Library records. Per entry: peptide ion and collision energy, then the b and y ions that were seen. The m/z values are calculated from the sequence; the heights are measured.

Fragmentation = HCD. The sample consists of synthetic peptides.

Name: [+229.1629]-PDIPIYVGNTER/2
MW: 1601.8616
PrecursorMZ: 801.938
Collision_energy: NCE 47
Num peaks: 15
175.119 270 y1
304.162 40 y2
327.223 10 b1
405.209 30 y3
442.250 999 b2
519.252 20 y4
555.334 210 b3
576.274 40 y5
652.387 60 b4
675.342 20 y6
765.471 80 b5
838.405 10 y7
928.534 20 b6
1048.542 40 y9
1161.626 50 y10

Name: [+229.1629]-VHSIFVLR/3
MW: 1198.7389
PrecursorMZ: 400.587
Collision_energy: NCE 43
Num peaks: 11
175.119 500 y1
233.652 400 b2++
277.168 120 b3++
288.203 140 y2
329.239 999 b1
387.271 180 y3
466.298 340 b2
534.340 370 y4
553.330 110 b3
647.424 50 y5
734.456 30 y6

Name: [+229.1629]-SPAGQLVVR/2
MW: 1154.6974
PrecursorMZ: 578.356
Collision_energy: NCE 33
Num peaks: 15
175.119 709 y1
274.187 50 y2
317.202 999 b1
373.256 30 y3
420.259 90 y8++
485.292 80 b3
486.340 20 y4
542.314 50 b4
614.398 10 y5
670.372 360 b5
742.457 40 y7
783.456 300 b6
839.510 769 y8
882.525 240 b7
981.593 140 b8

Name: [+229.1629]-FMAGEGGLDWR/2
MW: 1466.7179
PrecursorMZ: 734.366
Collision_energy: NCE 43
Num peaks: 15
175.119 310 y1
361.198 999 y2
377.239 240 b1
476.225 20 y3
508.279 160 b2
579.316 90 b3
636.338 70 b4
703.352 40 y6
765.380 50 b5
822.402 30 b6
879.423 70 b7
889.416 10 y8
960.453 10 y9
1091.494 20 y10
1107.534 40 b9

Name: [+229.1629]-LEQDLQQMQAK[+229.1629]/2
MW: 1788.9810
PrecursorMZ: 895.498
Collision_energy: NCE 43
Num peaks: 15
343.254 559 b1
376.276 360 y1
447.313 250 y2
472.297 450 b2
575.371 130 y3
600.355 180 b3
706.412 120 y4
715.382 999 b4
828.466 170 b5
834.471 40 y5
956.525 170 b6
962.529 30 y6
1075.613 20 y7
1084.584 90 b7
1215.624 20 b8

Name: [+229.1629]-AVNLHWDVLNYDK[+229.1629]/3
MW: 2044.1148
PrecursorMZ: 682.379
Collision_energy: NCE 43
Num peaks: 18
301.207 150 b1
376.276 539 y1
382.734 250 b5++
400.276 220 b2
475.774 70 b6++
491.303 180 y2
514.319 959 b3
533.288 689 b7++
582.822 60 b8++
627.403 999 b4
654.366 150 y3
764.462 130 b5
768.409 170 y4
881.493 110 y5
980.561 40 y6
1065.568 20 b7
1095.588 40 y7
1281.668 10 y8

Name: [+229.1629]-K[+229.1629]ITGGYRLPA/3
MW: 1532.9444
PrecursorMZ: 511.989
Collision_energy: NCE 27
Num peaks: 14
187.108 999 y2
294.218 563 b1++
300.192 113 y3
350.760 619 b2++
401.284 479 b3++
429.794 141 b4++
456.293 70 y4
458.305 295 b5++
539.837 239 b6++
617.887 169 b7++
676.378 70 y6
733.399 225 y7
834.447 324 y8
947.531 155 y9

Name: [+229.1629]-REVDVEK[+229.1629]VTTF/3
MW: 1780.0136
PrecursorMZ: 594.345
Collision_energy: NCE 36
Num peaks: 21
166.086 200 y1
193.639 30 b1++
258.161 100 b2++
267.134 190 y2
307.695 40 b3++
365.208 999 b4++
368.182 10 y3
386.271 50 b1
414.742 50 b5++
479.264 130 b6++
515.314 60 b2
614.382 50 b3
657.893 350 b7++
707.427 120 b8++
729.409 230 b4
757.951 70 b9++
824.508 80 y5
828.478 50 b5
953.551 60 y6
957.520 130 b6
1052.619 110 y7

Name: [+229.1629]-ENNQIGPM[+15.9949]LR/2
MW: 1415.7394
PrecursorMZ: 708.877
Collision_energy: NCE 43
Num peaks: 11
175.119 989 y1
288.203 330 y2
359.213 539 b1
473.256 340 b2
587.299 500 b3
589.313 30 y5
715.357 999 b4
828.441 280 b5
885.463 340 b6
982.516 20 b7
1129.551 10 b8

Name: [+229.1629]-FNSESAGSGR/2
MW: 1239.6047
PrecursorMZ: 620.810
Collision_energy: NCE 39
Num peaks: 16
175.119 999 y1
232.140 170 y2
377.239 490 b1
447.231 150 y5
491.282 230 b2
534.263 460 y6
578.314 130 b3
663.306 130 y7
707.356 589 b4
750.338 280 y8
794.388 470 b5
864.381 490 y9
865.425 360 b6
922.447 300 b7
1009.479 160 b8
1066.500 250 b9